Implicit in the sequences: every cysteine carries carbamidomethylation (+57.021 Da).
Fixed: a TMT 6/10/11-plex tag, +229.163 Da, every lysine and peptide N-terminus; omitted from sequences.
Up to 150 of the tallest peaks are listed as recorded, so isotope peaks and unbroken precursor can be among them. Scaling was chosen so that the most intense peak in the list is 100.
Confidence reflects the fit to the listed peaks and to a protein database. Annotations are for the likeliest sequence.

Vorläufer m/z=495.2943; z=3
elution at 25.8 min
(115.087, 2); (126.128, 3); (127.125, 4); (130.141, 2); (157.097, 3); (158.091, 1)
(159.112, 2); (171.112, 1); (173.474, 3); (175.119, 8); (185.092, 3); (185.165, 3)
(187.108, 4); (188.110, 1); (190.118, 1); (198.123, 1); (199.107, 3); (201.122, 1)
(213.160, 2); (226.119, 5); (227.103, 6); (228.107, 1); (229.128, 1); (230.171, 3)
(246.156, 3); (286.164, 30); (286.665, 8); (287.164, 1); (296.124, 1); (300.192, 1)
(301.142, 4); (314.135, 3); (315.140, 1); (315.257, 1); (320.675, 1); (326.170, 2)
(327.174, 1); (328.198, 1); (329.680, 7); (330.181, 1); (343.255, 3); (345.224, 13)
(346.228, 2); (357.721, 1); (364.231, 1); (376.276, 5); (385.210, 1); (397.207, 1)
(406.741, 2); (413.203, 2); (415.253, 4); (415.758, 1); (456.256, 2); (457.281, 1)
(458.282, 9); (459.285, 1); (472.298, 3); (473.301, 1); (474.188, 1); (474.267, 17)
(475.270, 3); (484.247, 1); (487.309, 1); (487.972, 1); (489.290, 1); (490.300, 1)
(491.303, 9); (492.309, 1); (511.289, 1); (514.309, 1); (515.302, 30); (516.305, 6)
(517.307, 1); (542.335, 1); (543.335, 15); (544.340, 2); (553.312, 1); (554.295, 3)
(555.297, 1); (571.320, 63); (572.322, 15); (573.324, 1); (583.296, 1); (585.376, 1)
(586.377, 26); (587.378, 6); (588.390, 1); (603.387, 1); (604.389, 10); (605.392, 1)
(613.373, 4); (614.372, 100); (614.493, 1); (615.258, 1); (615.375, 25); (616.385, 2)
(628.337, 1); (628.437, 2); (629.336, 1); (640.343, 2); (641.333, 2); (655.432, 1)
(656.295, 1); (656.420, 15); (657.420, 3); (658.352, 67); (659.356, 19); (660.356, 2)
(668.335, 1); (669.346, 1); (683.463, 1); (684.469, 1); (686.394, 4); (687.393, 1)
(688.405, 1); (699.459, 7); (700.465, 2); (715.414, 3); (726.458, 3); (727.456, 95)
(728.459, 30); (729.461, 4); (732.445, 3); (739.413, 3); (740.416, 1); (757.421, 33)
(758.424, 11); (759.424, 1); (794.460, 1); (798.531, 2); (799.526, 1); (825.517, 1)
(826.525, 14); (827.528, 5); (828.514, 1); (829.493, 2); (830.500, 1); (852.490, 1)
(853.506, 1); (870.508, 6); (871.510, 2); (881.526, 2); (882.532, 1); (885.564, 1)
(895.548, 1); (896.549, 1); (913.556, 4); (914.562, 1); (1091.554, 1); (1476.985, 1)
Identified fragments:
  175.119 y1+ +R
  246.156 y2+ +A
  345.224 y3+ +V
  474.267 y4+ +E
  571.320 y5+ +P
  286.164 y5++
  658.352 y6+ +S
  329.680 y6++
  757.421 y7+ +V
  870.508 y8+ +L
  343.255 b1+ +L
  458.282 b2+ +D
  515.302 b3+ +G
  614.372 b4+ +V
  727.456 b5+ +L
  826.525 b6+ +V
  913.556 b7+ +S
  158.091 y1-NH3+
  229.128 y2-NH3+
  328.198 y3-NH3+
  456.256 y4-H2O+
  553.312 y5-H2O+
  554.295 y5-NH3+
  640.343 y6-H2O+
  320.675 y6-H2O++
  739.413 y7-H2O+
  852.490 y8-H2O+
  895.548 b7-H2O+
  315.257 a1+
  487.309 a3+
  586.377 a4+
  699.459 a5+
  798.531 a6+
  885.564 a7+
  489.290 precursor-H2O+++
  157.097 GV internal
  159.112 VS-CO internal
  171.112 VA internal
  185.092 SP internal
  185.165 VL-CO internal
  187.108 VS internal
  199.107 PE-CO internal
  213.160 VL internal
  227.103 PE internal
  296.124 SPE-H2O internal
  300.192 LVS internal
  314.135 SPE internal
  326.170 PEV internal
  385.210 DGVL internal
  397.207 PEVA internal
  413.203 VSPE internal
  230.171 whole tag
  126.128 reporter
  127.125 reporter
  130.141 reporter
  188.110 VS internal 13C
  228.107 PE internal 13C
  286.665 y5++ 13C
  287.164 y5++ 13C2
  315.140 SPE internal 13C
  327.174 PEV internal 13C
  330.181 y6++ 13C
  346.228 y3+ 13C
  459.285 b2+ 13C
  475.270 y4+ 13C
  516.305 b3+ 13C
  517.307 b3+ 13C2
  555.297 y5-NH3+ 13C
  572.322 y5+ 13C
  573.324 y5+ 13C2
  587.378 a4+ 13C
  615.375 b4+ 13C
  659.356 y6+ 13C
  660.356 y6+ 13C2
  700.465 a5+ 13C
  728.459 b5+ 13C
  729.461 b5+ 13C2
  740.416 y7-H2O+ 13C
  758.424 y7+ 13C
  759.424 y7+ 13C2
  827.528 b6+ 13C
  871.510 y8+ 13C
  896.549 b7-H2O+ 13C
  914.562 b7+ 13C
Top candidate: LDGVLVSPEVAR (0.99)
Theoretical neutral mass: 1482.8609 Da; Explained intensity: 84%; Backbone bonds with an ion: 11 of 11; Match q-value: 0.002; Protein's organism: Chlamydomonas reinhardtii; Order not fixed by the main ion series: none

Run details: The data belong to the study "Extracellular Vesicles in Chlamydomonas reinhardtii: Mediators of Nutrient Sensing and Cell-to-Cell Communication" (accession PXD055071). This sample is of Chlamydomonas reinhardtii origin. Sample conditions: material: extracellular vesicles from culture medium. For digestion, trypsin was used. Instrument: Orbitrap Fusion (fragmentation by HCD).